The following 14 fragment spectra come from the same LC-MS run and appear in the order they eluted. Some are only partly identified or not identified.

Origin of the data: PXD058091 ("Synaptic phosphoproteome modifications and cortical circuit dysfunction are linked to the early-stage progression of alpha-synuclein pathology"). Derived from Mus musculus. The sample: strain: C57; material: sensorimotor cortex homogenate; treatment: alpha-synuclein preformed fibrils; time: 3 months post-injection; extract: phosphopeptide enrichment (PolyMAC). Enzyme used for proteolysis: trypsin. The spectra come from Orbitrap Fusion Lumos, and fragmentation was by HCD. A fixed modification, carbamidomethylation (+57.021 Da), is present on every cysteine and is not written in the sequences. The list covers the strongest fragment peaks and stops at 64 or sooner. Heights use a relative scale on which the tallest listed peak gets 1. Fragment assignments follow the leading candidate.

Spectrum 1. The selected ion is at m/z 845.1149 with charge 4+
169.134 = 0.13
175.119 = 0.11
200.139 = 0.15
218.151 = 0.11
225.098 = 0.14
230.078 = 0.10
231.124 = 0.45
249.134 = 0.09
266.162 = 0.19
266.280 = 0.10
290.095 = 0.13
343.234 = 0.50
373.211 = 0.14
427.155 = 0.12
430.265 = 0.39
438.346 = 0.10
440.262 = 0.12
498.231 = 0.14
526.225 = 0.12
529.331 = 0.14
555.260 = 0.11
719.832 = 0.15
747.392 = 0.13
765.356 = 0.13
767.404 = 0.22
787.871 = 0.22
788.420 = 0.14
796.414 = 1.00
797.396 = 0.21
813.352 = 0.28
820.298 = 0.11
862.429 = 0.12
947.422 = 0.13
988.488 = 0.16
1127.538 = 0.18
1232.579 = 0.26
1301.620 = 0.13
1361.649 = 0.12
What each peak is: 343.23 (y3) | 430.27 (y4) | 529.33 (y5) | 988.49 (y9) | 1232.58 (y11) | 266.16 (b2) | 555.26 (b5) | 767.40 (b7) | 719.83 (y13-98^2) | 249.13 (b2-17) | 290.10 (int(SSD)) | 427.16 (int(HSSD))
Ranking:
1) KHSSDVLKEESEDDQNHS(ph)DEDNTEVSPVK: toss-up, 60%
2) KHSSDVLKEES(ph)EDDQNHSDEDNTEVSPVK: long shot, 25%

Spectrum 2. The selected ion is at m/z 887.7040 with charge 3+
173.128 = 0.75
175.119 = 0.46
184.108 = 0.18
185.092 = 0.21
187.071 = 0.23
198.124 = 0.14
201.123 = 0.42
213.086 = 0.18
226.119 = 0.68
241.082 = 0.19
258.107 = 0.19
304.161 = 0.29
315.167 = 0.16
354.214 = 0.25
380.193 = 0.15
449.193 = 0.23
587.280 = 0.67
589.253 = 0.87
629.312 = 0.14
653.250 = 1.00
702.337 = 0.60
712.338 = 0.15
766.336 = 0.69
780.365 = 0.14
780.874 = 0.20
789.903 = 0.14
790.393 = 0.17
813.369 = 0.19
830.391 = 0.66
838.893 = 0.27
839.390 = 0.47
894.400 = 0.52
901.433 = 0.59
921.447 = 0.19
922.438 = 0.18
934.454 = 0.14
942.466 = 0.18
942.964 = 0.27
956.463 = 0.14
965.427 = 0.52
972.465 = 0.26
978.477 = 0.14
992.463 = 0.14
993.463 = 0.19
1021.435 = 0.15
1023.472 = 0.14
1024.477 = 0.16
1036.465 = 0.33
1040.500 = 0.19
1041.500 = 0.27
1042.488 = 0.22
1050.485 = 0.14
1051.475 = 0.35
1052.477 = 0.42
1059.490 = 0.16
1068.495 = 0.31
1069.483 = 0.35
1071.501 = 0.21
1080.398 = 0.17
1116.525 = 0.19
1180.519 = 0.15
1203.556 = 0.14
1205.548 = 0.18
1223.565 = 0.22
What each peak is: 175.12 (y1) | 449.19 (y3) | 653.25 (y5) | 766.34 (y6) | 894.40 (y7) | 965.43 (y8) | 1036.47 (y9) | 1180.52 (y11) | 201.12 (b2) | 315.17 (b3) | 1021.44 (b9) | 589.25 (y5-64) | 702.34 (y6-64) | 830.39 (y7-64) | 901.43 (y8-64) | 972.47 (y9-64) | 1116.53 (y11-64) | 1203.56 (y12-64) | 173.13 (a2) | 354.21 (int(PQK))
Ranking:
1) SLNPQKS(ph)GEEEDSGSAAQLGM(ox)CNR: very likely, 85%
2) SLNPQKSGEEEDS(ph)GSAAQLGM(ox)CNR: long shot, 5%
PTMs: phosphorylation on S7 and oxidation on M21 | Mass error: +2.2 ppm | Backbone bonds with an ion: 11 of 23

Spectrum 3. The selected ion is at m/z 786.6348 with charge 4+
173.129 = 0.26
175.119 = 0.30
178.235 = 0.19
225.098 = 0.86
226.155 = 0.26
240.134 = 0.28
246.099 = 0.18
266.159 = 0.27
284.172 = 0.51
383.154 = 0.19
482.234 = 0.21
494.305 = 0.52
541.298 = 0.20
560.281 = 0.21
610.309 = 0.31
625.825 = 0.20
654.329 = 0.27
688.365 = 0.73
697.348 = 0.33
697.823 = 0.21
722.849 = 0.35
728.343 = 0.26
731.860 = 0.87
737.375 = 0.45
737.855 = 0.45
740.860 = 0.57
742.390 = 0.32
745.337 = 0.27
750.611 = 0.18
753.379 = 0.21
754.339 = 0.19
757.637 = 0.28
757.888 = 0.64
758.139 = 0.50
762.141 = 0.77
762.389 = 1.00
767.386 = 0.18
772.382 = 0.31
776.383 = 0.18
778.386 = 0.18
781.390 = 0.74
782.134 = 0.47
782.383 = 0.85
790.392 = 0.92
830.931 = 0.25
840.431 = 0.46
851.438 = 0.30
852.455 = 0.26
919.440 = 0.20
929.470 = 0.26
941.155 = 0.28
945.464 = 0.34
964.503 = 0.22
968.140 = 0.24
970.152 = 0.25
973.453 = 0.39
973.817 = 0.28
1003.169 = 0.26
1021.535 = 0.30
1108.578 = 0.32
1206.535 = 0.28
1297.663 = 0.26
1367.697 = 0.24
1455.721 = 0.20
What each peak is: 284.17 (y2) | 494.31 (y4) | 1206.54 (y11) | 697.82 (y13^2) | 919.44 (y18^2) | 973.82 (y30^3) | 225.10 (b2) | 610.31 (b13^2) | 697.35 (b15^2) | 740.86 (b16^2) | 790.39 (b17^2) | 560.28 (b18^3) | 266.16 (y2-18) | 964.50 (y9-98) | 1021.54 (y10-98) | 1108.58 (y11-98) | 1367.70 (y14-98) | 731.86 (b16-18^2) | 781.39 (b17-18^2) | 830.93 (b18-18^2) | 762.14 (p-98^4) | 782.13 (p-18^4) | 782.38 (p-17^4) | 762.39 (p-98^4 isotope)
Ranking:
1) HSSPVGRPSVGSASSSVVASTSGSKEGS(ph)PLHK: likely, 75%
2) HSSPVGRPSVGSASSSVVASTSGS(ph)KEGSPLHK: long shot, 10%

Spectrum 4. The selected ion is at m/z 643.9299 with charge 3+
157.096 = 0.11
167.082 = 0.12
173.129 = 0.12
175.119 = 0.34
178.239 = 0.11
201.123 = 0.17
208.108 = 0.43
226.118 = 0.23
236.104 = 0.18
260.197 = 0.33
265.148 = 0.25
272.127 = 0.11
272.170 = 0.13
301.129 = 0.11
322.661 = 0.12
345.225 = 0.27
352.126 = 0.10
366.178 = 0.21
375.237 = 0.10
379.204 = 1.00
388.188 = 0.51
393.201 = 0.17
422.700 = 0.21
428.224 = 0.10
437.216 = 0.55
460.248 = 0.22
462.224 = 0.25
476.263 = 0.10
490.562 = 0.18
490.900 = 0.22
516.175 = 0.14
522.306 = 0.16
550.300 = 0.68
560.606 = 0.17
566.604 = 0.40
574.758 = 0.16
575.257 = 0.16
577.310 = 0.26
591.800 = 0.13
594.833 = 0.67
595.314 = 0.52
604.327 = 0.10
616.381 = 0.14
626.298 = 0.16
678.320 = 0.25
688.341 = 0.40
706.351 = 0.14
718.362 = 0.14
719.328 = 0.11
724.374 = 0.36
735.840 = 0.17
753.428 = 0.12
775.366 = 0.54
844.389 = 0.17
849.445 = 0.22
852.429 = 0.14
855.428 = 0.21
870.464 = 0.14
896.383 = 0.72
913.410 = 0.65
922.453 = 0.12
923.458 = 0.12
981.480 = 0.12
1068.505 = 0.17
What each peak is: 260.20 (y2) | 678.32 (y5) | 775.37 (y6) | 388.19 (y6^2) | 366.18 (b3) | 437.22 (b4) | 550.30 (b5) | 844.39 (y7-98) | 422.70 (y7-98^2) | 706.35 (b7-98) | 201.12 (a2) | 522.31 (a5) | 516.18 (int(PCEE))
Ranking:
1) LDHALSS(ph)PSS(ph)PCEEIK: toss-up, 55%
2) LDHALSSPS(ph)S(ph)PCEEIK: long shot, 30%
3) LDHALS(ph)SPSS(ph)PCEEIK: long shot, 10%

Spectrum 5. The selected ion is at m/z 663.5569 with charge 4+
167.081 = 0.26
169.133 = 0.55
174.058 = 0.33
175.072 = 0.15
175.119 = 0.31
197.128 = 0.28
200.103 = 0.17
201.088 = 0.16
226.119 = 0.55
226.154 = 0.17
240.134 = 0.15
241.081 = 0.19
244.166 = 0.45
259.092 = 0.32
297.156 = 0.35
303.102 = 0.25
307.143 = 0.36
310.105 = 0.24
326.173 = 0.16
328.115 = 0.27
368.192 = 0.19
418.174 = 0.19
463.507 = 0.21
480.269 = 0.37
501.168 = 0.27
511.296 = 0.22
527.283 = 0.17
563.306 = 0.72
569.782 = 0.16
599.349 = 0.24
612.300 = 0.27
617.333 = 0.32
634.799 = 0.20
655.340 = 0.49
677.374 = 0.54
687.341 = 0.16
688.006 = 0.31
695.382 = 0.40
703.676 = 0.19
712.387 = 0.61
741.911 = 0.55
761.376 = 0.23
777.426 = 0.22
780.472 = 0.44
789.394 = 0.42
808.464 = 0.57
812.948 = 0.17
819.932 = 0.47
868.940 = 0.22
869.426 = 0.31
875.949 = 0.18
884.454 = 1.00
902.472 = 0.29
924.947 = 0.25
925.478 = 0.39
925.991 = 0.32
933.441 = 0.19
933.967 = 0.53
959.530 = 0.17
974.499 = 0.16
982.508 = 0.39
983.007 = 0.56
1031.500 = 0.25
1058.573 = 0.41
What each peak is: 175.12 (y1) | 959.53 (y8) | 480.27 (y8^2) | 612.30 (y10^2) | 761.38 (y13^2) | 933.44 (y16^2) | 1031.50 (y18^2) | 688.01 (y18^3) | 174.06 (b1) | 303.10 (b2) | 563.31 (y10-98^2) | 712.39 (y13-98^2) | 819.93 (y15-98^2) | 884.45 (y16-98^2) | 982.51 (y18-98^2) | 501.17 (b4-18) | 326.17 (int(PVE)) | 983.01 (y18-98^2 isotope)
Ranking:
1) (ac)-MEESAPVESQGQLPS(ph)PHHGSLRR: very likely, 90%
PTMs: acetylation on the N-terminus and phosphorylation on S15 | Mass error: +1.0 ppm | Backbone bonds with an ion: 8 of 22

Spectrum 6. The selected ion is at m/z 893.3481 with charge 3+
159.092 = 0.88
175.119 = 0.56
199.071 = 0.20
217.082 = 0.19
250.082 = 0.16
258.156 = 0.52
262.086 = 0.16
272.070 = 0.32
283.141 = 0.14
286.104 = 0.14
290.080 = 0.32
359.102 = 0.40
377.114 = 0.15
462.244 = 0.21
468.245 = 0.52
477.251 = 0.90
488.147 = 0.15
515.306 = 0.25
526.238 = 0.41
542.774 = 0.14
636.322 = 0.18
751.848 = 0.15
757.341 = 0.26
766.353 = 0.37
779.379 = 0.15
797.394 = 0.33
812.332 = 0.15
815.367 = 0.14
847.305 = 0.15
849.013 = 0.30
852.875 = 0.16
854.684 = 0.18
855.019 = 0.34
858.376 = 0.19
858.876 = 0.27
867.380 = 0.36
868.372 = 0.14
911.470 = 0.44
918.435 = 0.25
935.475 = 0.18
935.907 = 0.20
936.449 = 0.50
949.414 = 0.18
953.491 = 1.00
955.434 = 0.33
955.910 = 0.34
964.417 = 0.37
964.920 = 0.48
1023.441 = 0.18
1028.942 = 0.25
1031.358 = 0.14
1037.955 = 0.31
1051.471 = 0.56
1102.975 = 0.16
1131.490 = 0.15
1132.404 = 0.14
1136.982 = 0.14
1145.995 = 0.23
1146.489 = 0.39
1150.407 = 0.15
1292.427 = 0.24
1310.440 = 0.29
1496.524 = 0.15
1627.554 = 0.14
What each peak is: 175.12 (y1) | 515.31 (y4) | 258.16 (y4^2) | 1051.47 (y9) | 526.24 (y9^2) | 290.08 (b2) | 377.11 (b3) | 847.31 (b7) | 1150.41 (b10) | 1310.44 (b11) | 1496.52 (b12) | 1627.55 (b13) | 953.49 (y9-98) | 477.25 (y9-98^2) | 542.77 (y10-98^2) | 766.35 (y13-98^2) | 867.38 (y15-98^2) | 935.91 (y16-98^2) | 964.42 (y17-98^2) | 1037.96 (y18-98^2) | 1146.00 (y20-98^2) | 272.07 (b2-18) | 359.10 (b3-18) | 488.15 (b4-18) | 1031.36 (b9-18) | 1132.40 (b10-18) | 1292.43 (b11-18) | 262.09 (a2) | 199.07 (int(SE-18)) | 217.08 (int(SE)) | 283.14 (int(PGQ)) | 159.09 (imm. W) | 964.92 (y17-98^2 isotope) | 1146.49 (y20-98^2 isotope)
Ranking:
1) ECSEFGHSDTCWMPGQSS(ph)PSRR: very likely, 90%
2) ECSEFGHSDTCWMPGQS(ph)SPSRR: long shot, 10%
PTMs: phosphorylation on S18 | Mass error: +3.0 ppm | Backbone bonds with an ion: 9 of 21

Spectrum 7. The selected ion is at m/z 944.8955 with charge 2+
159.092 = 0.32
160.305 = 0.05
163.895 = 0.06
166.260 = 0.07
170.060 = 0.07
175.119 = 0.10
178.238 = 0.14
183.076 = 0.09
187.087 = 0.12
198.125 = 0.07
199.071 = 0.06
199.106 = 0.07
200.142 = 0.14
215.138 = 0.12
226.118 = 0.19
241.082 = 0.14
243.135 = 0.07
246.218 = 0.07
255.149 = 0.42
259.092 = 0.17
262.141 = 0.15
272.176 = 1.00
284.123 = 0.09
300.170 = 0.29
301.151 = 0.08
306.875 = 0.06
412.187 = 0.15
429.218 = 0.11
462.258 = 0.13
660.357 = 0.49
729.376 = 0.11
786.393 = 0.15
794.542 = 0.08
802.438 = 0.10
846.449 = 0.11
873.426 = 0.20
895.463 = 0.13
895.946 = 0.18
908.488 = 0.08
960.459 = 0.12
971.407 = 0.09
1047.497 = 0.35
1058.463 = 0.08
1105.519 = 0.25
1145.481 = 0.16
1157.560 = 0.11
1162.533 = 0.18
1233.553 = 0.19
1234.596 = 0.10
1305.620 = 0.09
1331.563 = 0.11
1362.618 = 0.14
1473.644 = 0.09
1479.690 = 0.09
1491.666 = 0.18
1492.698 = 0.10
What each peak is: 262.14 (y2) | 462.26 (y4) | 660.36 (y6) | 971.41 (y9) | 1145.48 (y11) | 1331.56 (y13) | 300.17 (b2) | 429.22 (b3) | 729.38 (y7-98) | 786.39 (y8-98) | 873.43 (y9-98) | 960.46 (y10-98) | 1047.50 (y11-98) | 1162.53 (y12-98) | 1233.55 (y13-98) | 1362.62 (y14-98) | 1491.67 (y15-98) | 272.18 (a2) | 215.14 (int(LE-28)) | 241.08 (int(EE-18)) | 243.14 (int(LE)) | 259.09 (int(EE)) | 159.09 (imm. W)
Ranking:
1) WLEEADSSSGS(ph)PTSIDK: very likely, 95%
PTMs: phosphorylation on S11 | Mass error: -0.6 ppm | Backbone bonds with an ion: 8 of 16

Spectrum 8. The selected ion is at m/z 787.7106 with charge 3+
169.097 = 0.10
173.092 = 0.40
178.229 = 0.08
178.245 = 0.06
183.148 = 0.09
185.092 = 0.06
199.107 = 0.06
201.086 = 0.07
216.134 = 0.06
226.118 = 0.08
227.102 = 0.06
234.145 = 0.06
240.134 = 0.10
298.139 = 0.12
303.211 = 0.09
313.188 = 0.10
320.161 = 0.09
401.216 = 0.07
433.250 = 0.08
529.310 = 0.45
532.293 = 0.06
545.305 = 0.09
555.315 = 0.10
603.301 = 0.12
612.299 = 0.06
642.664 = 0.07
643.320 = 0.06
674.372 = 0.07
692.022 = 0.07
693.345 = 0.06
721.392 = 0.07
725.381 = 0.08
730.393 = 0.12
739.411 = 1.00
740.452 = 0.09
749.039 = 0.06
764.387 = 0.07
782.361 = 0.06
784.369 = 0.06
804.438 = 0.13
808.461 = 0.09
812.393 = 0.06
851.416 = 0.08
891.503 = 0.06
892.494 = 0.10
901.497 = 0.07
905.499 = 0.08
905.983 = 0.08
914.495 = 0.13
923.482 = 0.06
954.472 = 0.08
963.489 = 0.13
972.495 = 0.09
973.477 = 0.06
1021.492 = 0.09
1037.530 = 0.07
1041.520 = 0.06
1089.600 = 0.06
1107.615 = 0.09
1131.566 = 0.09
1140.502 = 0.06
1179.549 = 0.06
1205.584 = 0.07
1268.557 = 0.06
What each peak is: 303.21 (y2) | 529.31 (y4) | 1205.58 (y10) | 603.30 (y10^2) | 1021.49 (y17^2) | 173.09 (b2) | 320.16 (b3) | 313.19 (y5-17^2) | 808.46 (y7-98) | 1107.62 (y10-98) | 972.50 (y17-98^2) | 555.32 (int(PSKLE))
Ranking:
1) TAFPSKLETT(ph)PTTS(ph)PLPERK: likely, 65%
2) TAFPSKLET(ph)TPTTS(ph)PLPERK: long shot, 10%
3) TAFPS(ph)KLETTPTTS(ph)PLPERK: long shot, 10%

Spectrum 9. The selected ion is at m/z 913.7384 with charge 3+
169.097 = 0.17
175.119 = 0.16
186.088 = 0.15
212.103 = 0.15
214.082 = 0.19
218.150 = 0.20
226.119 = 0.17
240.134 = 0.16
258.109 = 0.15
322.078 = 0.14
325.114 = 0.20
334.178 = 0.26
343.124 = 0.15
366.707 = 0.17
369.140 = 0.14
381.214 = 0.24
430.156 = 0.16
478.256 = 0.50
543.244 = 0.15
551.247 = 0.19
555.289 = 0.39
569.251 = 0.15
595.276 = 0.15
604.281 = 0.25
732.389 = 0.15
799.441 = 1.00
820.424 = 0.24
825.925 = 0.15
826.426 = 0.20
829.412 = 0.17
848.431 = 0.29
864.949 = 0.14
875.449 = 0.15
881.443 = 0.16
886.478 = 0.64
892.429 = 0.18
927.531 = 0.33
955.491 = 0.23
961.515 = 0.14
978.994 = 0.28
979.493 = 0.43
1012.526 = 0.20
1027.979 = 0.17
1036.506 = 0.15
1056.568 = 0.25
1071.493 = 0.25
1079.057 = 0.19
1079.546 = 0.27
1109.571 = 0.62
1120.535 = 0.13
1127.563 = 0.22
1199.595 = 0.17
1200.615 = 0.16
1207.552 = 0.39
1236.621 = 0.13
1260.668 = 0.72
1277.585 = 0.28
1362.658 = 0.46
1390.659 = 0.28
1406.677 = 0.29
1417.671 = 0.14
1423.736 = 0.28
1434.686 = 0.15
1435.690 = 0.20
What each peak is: 218.15 (y2) | 381.21 (y3) | 366.71 (y6^2) | 886.48 (y8) | 1207.55 (y11) | 604.28 (y11^2) | 1027.98 (y19^2) | 955.49 (y9-98) | 478.26 (y9-98^2) | 1012.53 (y10-98) | 1109.57 (y11-98) | 555.29 (y11-98^2) | 595.28 (y11-18^2) | 1390.66 (y13-17) | 978.99 (y19-98^2) | 1079.06 (y21-98^2) | 258.11 (b3-98) | 1434.69 (b14-98) | 322.08 (int(PGS(ph))) | 979.49 (y19-98^2 isotope) | 1435.69 (b14-98 isotope)
Ranking:
1) TS(ph)SESIYSRPGSSIPGS(ph)PGHTIYAK: toss-up, 40%
2) T(ph)SSESIYSRPGSSIPGS(ph)PGHTIYAK: long shot, 25%
3) TSS(ph)ESIYSRPGSSIPGS(ph)PGHTIYAK: long shot, 20%
Probably co-isolated: GIYAYGFEKPSAIQQR, charge 2, m/z 914.47; its peaks: 175.12 (y1) | 334.18 (b3) | 799.44 (y7) | 1260.67 (y11) | 1423.74 (y12)

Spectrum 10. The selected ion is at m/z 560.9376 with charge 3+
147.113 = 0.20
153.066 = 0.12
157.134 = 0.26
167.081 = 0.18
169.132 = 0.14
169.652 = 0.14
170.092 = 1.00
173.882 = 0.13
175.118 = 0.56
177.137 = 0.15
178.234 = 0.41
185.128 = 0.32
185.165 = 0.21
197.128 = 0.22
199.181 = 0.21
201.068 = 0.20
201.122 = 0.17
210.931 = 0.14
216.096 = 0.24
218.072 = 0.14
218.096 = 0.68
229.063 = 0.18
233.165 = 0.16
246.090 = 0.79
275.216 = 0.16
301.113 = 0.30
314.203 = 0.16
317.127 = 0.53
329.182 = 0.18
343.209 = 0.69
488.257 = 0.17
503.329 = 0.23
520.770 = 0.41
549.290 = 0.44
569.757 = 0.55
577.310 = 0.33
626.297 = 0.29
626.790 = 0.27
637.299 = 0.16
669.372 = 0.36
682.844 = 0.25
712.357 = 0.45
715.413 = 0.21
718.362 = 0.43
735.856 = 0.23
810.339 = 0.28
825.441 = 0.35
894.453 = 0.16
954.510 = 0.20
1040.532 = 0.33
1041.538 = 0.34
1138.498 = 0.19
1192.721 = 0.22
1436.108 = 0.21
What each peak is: 175.12 (y1) | 343.21 (y3) | 810.34 (y6) | 1138.50 (y9) | 569.76 (y9^2) | 626.30 (y10^2) | 682.84 (y11^2) | 718.36 (y12^2) | 246.09 (b2) | 317.13 (b3) | 549.29 (y5-98) | 712.36 (y6-98) | 825.44 (y7-98) | 1040.53 (y9-98) | 520.77 (y9-98^2) | 577.31 (y10-98^2) | 669.37 (y12-98^2) | 229.06 (b2-17) | 218.10 (a2) | 157.13 (int(AL-28)) | 185.13 (int(AL)) | 201.12 (int(LS)) | 216.10 (int(SQ)) | 329.18 (int(LSQ)) | 1041.54 (y9-98 isotope)
Ranking:
1) NMALLSQLYHS(ph)PAR: near certain, 99%
PTMs: phosphorylation on S11 | Mass error: +3.3 ppm | Backbone bonds with an ion: 7 of 13

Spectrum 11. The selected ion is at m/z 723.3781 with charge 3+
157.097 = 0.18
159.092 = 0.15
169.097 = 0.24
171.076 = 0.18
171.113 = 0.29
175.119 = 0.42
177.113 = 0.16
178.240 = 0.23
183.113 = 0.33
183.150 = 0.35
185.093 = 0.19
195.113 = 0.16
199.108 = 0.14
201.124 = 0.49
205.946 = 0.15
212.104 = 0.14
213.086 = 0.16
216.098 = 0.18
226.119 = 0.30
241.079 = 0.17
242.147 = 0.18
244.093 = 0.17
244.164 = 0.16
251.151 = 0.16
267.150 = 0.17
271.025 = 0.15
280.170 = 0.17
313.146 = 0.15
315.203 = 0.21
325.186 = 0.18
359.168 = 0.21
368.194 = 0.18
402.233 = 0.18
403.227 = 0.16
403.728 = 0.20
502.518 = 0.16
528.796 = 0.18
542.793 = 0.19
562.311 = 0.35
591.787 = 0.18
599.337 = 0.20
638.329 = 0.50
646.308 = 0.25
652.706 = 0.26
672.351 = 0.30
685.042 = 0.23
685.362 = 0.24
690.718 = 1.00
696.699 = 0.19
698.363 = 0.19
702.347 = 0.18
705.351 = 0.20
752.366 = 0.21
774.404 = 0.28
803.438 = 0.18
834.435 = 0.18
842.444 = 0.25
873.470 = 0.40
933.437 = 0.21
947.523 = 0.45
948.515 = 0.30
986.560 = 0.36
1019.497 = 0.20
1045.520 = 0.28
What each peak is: 315.20 (y3) | 402.23 (y4) | 646.31 (y6) | 774.40 (y7) | 873.47 (y8) | 986.56 (y9) | 562.31 (y10^2) | 359.17 (b3) | 1045.52 (b9) | 591.79 (b10^2) | 201.12 (y2-17) | 638.33 (b6-98) | 368.19 (b7-98^2) | 947.52 (b9-98) | 542.79 (b10-98^2) | 599.34 (b11-98^2) | 690.72 (p-98^3)
Ranking:
1) DSRPLS(ph)PVLHLVKDESPAK: near certain, 98%
PTMs: phosphorylation on S6 | Mass error: +4.0 ppm | Backbone bonds with an ion: 8 of 18

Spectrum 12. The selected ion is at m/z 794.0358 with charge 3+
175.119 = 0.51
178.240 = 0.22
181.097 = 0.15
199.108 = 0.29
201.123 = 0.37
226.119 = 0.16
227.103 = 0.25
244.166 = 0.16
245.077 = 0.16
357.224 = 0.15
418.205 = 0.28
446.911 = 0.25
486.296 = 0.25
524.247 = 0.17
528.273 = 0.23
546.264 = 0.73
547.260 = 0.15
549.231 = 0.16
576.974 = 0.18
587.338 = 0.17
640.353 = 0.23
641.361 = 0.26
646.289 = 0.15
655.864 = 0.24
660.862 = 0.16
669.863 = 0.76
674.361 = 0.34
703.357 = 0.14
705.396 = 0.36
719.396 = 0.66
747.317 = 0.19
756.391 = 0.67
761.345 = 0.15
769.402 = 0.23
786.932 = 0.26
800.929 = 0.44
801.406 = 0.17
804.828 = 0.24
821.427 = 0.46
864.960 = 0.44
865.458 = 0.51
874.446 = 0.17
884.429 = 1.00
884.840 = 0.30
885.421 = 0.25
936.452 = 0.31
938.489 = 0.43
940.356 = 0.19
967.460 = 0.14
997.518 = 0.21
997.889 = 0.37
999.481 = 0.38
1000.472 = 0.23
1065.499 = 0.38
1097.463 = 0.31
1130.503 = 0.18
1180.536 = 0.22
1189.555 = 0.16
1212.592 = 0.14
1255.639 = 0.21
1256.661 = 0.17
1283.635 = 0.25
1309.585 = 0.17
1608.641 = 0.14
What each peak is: 486.30 (y4) | 1097.46 (y9) | 549.23 (y9^2) | 357.22 (b3) | 640.35 (b5) | 769.40 (b6) | 884.43 (b7) | 997.52 (b8) | 1212.59 (b10) | 1283.64 (b11) | 999.48 (y9-98) | 1255.64 (a11)
Ranking:
1) RLSPWEDLSQAPTMDS(ph)PLEK: very likely, 90%
PTMs: phosphorylation on S16 | Mass error: +1.6 ppm | Backbone bonds with an ion: 8 of 19

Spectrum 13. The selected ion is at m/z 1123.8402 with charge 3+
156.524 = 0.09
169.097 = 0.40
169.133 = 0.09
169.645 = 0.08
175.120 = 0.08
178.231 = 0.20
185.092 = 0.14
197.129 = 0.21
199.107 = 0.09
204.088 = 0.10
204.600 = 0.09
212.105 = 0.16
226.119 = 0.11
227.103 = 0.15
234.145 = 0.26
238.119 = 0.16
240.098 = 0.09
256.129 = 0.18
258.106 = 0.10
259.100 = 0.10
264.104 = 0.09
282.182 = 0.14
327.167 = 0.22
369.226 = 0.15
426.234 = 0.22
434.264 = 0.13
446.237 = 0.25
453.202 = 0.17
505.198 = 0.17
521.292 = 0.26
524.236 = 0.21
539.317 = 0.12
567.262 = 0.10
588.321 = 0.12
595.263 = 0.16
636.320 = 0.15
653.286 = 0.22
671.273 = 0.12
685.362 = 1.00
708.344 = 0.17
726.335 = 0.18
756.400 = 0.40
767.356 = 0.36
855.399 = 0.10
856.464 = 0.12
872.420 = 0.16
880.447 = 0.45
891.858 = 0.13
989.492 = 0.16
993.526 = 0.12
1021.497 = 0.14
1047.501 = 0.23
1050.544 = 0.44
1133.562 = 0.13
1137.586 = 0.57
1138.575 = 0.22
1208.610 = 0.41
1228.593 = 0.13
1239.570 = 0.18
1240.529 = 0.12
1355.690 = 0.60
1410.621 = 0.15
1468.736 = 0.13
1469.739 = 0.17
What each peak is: 234.15 (y2) | 434.26 (y4) | 521.29 (y5) | 636.32 (y6) | 767.36 (y7) | 880.45 (y8) | 993.53 (y9) | 1050.54 (y10) | 1137.59 (y11) | 1208.61 (y12) | 1355.69 (y13) | 1133.56 (y22-18^2) | 185.09 (b2-98) | 282.18 (int(PAI)) | 505.20 (int(LEDM(ox)))
Ranking:
1) T(ph)TTSEELEDM(ox)LESGNPAIFASGIIMDSSISK: toss-up, 40%
2) TT(ph)TSEELEDM(ox)LESGNPAIFASGIIMDSSISK: long shot, 20%
3) TTTS(ph)EELEDM(ox)LESGNPAIFASGIIMDSSISK: long shot, 15%
4) TTT(ph)SEELEDM(ox)LESGNPAIFASGIIMDSSISK: long shot, 5%

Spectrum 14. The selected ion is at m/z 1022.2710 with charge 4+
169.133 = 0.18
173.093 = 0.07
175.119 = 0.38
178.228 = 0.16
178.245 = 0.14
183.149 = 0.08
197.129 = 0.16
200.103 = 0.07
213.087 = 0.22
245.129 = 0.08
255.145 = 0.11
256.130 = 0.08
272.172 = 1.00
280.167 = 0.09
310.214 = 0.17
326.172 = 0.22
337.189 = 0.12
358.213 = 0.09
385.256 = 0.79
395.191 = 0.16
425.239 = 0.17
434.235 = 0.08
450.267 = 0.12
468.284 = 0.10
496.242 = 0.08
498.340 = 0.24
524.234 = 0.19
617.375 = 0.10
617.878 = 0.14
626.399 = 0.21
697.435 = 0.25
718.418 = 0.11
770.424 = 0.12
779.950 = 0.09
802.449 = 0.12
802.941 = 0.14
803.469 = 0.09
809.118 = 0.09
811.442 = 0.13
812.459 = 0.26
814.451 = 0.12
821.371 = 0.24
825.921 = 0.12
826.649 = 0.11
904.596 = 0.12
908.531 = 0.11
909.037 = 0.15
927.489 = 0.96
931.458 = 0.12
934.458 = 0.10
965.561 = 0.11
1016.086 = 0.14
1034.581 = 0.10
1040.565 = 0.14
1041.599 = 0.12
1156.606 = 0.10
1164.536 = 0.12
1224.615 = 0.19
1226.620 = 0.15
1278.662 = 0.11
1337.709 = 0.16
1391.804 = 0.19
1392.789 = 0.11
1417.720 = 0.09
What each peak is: 175.12 (y1) | 272.17 (y2) | 385.26 (y3) | 498.34 (y4) | 626.40 (y5) | 697.44 (y6) | 812.46 (y7) | 927.49 (y8) | 1040.57 (y9) | 256.13 (b3) | 468.28 (b5) | 718.42 (b7) | 1391.80 (b13) | 802.45 (b15^2) | 908.53 (b17^2) | 255.15 (y2-17) | 1224.62 (y11-98) | 1337.71 (y12-98) | 337.19 (b4-18) | 450.27 (b5-18) | 169.13 (int(PV-28)) | 197.13 (int(PV)) | 200.10 (int(AQ)) | 213.09 (int(PD)) | 245.13 (int(PF)) | 310.21 (int(PVL)) | 326.17 (int(LPD)) | 358.21 (int(PFL)) | 425.24 (int(PDIV)) | 909.04 (b17^2 isotope)
Ranking:
1) SAPVLIHTSKPFLPDIVLT(ph)PLSDELS(ph)DIDDAQILPR: likely, 80%
2) SAPVLIHTSKPFLPDIVLTPLS(ph)DELS(ph)DIDDAQILPR: long shot, 20%